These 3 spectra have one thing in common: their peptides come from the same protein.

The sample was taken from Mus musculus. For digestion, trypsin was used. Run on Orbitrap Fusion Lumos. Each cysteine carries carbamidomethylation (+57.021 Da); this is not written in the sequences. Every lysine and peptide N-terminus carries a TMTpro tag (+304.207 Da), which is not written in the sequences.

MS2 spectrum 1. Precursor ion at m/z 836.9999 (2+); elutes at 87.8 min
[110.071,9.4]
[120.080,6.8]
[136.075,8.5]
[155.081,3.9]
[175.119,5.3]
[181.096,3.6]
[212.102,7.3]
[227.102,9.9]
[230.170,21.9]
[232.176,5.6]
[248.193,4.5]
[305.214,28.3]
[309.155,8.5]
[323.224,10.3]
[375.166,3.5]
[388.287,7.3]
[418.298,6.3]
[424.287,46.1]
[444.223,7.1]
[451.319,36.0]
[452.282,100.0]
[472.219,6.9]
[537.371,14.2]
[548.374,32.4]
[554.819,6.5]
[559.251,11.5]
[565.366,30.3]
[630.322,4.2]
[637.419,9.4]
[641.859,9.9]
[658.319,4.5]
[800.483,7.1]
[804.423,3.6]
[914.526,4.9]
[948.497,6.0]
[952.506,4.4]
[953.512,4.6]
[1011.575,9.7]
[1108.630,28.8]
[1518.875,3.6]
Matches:
  FIPPNYSVK, 99%
Ion assignments:
[110.071,9.4] n/a
[120.080,6.8] imm F
[136.075,8.5] imm Y
[155.081,3.9] n/a
[175.119,5.3] n/a
[181.096,3.6] n/a
[212.102,7.3] internal PN
[227.102,9.9] n/a
[230.170,21.9] n/a
[232.176,5.6] n/a
[248.193,4.5] n/a
[305.214,28.3] whole tag
[309.155,8.5] internal PPN
[323.224,10.3] n/a
[375.166,3.5] internal PNY
[388.287,7.3] n/a
[418.298,6.3] n/a
[424.287,46.1] a1
[444.223,7.1] n/a
[451.319,36.0] y1
[452.282,100.0] b1
[472.219,6.9] internal PPNY
[537.371,14.2] a2
[548.374,32.4] n/a
[554.819,6.5] y7²⁺
[559.251,11.5] internal PPNYS
[565.366,30.3] b2
[630.322,4.2] n/a
[637.419,9.4] y3
[641.859,9.9] n/a
[658.319,4.5] internal PPNYSV
[800.483,7.1] y4
[804.423,3.6] n/a
[914.526,4.9] y5
[948.497,6.0] n/a
[952.506,4.4] n/a
[953.512,4.6] n/a
[1011.575,9.7] y6
[1108.630,28.8] y7
[1518.875,3.6] n/a

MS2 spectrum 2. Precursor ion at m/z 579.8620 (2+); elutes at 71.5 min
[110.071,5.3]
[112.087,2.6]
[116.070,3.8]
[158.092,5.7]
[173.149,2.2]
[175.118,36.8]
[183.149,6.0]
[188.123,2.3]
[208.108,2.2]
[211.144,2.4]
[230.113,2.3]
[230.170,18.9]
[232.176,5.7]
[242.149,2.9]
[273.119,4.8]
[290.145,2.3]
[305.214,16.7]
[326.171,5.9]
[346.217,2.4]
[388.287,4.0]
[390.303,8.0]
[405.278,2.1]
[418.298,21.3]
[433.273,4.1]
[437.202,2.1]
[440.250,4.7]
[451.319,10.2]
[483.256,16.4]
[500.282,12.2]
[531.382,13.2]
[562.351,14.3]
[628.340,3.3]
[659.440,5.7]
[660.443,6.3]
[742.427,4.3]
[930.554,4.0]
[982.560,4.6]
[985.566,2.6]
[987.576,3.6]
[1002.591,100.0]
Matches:
  IIQPLDR, 95%
Ion assignments:
[110.071,5.3] n/a
[112.087,2.6] imm R-NH3
[116.070,3.8] n/a
[158.092,5.7] y1-NH3
[173.149,2.2] n/a
[175.118,36.8] y1
[183.149,6.0] n/a
[188.123,2.3] n/a
[208.108,2.2] n/a
[211.144,2.4] n/a
[230.113,2.3] n/a
[230.170,18.9] n/a
[232.176,5.7] n/a
[242.149,2.9] n/a
[273.119,4.8] y2-NH3
[290.145,2.3] y2
[305.214,16.7] whole tag
[326.171,5.9] internal PLD
[346.217,2.4] n/a
[388.287,4.0] n/a
[390.303,8.0] a1
[405.278,2.1] n/a
[418.298,21.3] b1
[433.273,4.1] n/a
[437.202,2.1] n/a
[440.250,4.7] n/a
[451.319,10.2] n/a
[483.256,16.4] y4-NH3
[500.282,12.2] y4
[531.382,13.2] b2
[562.351,14.3] n/a
[628.340,3.3] y5
[659.440,5.7] b3
[660.443,6.3] n/a
[742.427,4.3] n/a
[930.554,4.0] n/a
[982.560,4.6] n/a
[985.566,2.6] n/a
[987.576,3.6] n/a
[1002.591,100.0] n/a

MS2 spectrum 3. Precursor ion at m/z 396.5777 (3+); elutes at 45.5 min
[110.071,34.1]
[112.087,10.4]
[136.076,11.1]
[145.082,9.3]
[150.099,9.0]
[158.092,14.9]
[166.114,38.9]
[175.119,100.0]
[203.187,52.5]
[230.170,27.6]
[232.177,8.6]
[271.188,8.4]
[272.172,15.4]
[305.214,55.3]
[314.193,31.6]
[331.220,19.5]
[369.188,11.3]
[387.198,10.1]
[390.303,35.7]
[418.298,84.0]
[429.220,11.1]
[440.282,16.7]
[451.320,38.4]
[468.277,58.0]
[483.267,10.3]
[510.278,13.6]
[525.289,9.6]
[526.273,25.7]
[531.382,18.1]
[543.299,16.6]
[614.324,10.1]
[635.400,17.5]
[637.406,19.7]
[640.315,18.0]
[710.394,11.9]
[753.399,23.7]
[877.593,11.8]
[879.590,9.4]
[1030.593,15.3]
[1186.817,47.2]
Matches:
  ILNPDRR, 99%
Ion assignments:
[110.071,34.1] n/a
[112.087,10.4] imm R-NH3
[136.076,11.1] n/a
[145.082,9.3] n/a
[150.099,9.0] n/a
[158.092,14.9] y1-NH3
[166.114,38.9] y2²⁺
[175.119,100.0] y1
[203.187,52.5] n/a
[230.170,27.6] n/a
[232.177,8.6] n/a
[271.188,8.4] n/a
[272.172,15.4] n/a
[305.214,55.3] whole tag
[314.193,31.6] y2-NH3
[331.220,19.5] y2
[369.188,11.3] internal PDR
[387.198,10.1] n/a
[390.303,35.7] a1
[418.298,84.0] b1
[429.220,11.1] y3-NH3
[440.282,16.7] n/a
[451.320,38.4] n/a
[468.277,58.0] n/a
[483.267,10.3] n/a
[510.278,13.6] n/a
[525.289,9.6] y4-H2O
[526.273,25.7] y4-NH3
[531.382,18.1] b2
[543.299,16.6] y4
[614.324,10.1] n/a
[635.400,17.5] n/a
[637.406,19.7] n/a
[640.315,18.0] y5-NH3
[710.394,11.9] n/a
[753.399,23.7] y6-NH3
[877.593,11.8] n/a
[879.590,9.4] n/a
[1030.593,15.3] n/a
[1186.817,47.2] n/a

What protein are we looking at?
FAT atypical cadherin 1 (Fat1, A0A1L1SQU7).